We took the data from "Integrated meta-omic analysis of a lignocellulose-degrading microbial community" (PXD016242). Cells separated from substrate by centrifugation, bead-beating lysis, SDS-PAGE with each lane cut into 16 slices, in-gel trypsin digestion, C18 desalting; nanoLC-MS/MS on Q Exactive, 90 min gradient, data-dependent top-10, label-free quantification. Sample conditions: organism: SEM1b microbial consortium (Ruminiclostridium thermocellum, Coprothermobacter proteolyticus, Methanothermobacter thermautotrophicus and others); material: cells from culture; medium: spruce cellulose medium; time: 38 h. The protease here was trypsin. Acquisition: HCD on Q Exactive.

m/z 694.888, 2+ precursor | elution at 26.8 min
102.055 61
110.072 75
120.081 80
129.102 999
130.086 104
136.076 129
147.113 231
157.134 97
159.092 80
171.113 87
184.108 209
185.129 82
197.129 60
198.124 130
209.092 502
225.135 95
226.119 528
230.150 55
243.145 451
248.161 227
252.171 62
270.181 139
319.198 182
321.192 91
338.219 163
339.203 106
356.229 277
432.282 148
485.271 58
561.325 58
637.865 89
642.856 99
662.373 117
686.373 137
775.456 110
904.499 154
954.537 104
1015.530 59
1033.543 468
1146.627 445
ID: NKLEELTELATK
Posterior probability: 99%
Could also be: none in contention
PTMs: none; Formula: C60H105N15O22; Calculated monoisotopic mass: 1387.7559 Da; Explained intensity: 75%; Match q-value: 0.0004; From protein: Citrate synthase (Cthe_3027, A3DJU4); Location: 12-23; Protein's organism: Acetivibrio thermocellus; Residues the ladder does not order: none
Assigned peaks:
102.055 61 immonium E
110.072 75 unassigned
120.081 80 unassigned
129.102 999 y1-18
130.086 104 y1-17
136.076 129 unassigned
147.113 231 y1
157.134 97 int(LA-28)
159.092 80 unassigned
171.113 87 unassigned
184.108 209 unassigned
185.129 82 int(LA)
197.129 60 unassigned
198.124 130 unassigned
209.092 502 unassigned
225.135 95 b2-18
226.119 528 b2-17
230.150 55 y2-18
243.145 451 b2
248.161 227 y2
252.171 62 unassigned
270.181 139 unassigned
319.198 182 y3
321.192 91 unassigned
338.219 163 b3-18
339.203 106 b3-17
356.229 277 b3
432.282 148 y4
485.271 58 b4
561.325 58 y5
637.865 89 y11^2+
642.856 99 unassigned
662.373 117 y6
686.373 137 prec-17^2+
775.456 110 y7
904.499 154 y8
954.537 104 unassigned
1015.530 59 y9-18
1033.543 468 y9
1146.627 445 y10